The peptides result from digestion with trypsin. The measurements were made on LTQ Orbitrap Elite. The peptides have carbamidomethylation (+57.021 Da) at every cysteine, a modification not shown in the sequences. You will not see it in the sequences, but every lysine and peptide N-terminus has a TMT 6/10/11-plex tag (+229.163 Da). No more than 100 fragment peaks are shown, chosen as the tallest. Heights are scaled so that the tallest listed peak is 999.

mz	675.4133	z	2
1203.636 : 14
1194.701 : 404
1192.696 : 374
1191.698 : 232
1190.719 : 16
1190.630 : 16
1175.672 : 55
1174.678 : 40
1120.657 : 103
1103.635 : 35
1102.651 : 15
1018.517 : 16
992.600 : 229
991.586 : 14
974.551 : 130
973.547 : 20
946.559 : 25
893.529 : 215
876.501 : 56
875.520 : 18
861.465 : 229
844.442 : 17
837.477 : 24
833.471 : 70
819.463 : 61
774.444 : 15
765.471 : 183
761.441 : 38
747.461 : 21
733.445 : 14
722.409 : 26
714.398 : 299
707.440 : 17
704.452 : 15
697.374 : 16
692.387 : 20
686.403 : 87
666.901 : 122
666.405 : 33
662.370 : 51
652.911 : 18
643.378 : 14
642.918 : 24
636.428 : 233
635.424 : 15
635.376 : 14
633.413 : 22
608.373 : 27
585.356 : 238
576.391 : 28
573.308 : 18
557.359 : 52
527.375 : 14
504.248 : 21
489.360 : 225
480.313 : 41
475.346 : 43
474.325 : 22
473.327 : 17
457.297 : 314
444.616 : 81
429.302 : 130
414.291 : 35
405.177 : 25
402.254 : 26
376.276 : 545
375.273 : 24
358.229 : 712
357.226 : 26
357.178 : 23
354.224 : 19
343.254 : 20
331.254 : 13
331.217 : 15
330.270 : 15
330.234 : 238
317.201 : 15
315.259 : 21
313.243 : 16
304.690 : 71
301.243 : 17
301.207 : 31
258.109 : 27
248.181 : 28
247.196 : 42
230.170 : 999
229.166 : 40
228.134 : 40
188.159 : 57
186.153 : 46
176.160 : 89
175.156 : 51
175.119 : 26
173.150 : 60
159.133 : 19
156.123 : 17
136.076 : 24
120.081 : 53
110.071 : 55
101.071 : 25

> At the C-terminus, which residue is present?
Lysine [K].

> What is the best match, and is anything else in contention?
QVQEFLK
Match confidence: 0.99

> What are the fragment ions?
imm. Q = 101.071; imm. F = 120.081; int VQ = 228.134; cleaved tag = 230.170; int QE = 258.109; a1 = 330.234; int VQE = 357.178; b1 = 358.229; y1 = 376.276; int QEF = 405.177; a2 = 429.302; b2 = 457.297; y2 = 489.360; int VQEF = 504.248; a3 = 557.359; b3 = 585.356; y3 = 636.428; precursor-H2O^2 = 666.405; precursor-NH3^2 = 666.901; a4 = 686.403; b4-NH3 = 697.374; b4 = 714.398; y4-H2O = 747.461; y4 = 765.471; a5 = 833.471; b5-NH3 = 844.442; b5 = 861.465; y5-H2O = 875.520; y5-NH3 = 876.501; y5 = 893.529; a6 = 946.559; b6 = 974.551; y6 = 992.600

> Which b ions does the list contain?
b1, b2, b3, b4, b5 and b6.

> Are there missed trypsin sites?
Zero missed sites.

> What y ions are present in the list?
y1, y2, y3, y4, y5 and y6.

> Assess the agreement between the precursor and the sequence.
m/z calculated: 675.4133. Resulting error: 0.0 ppm.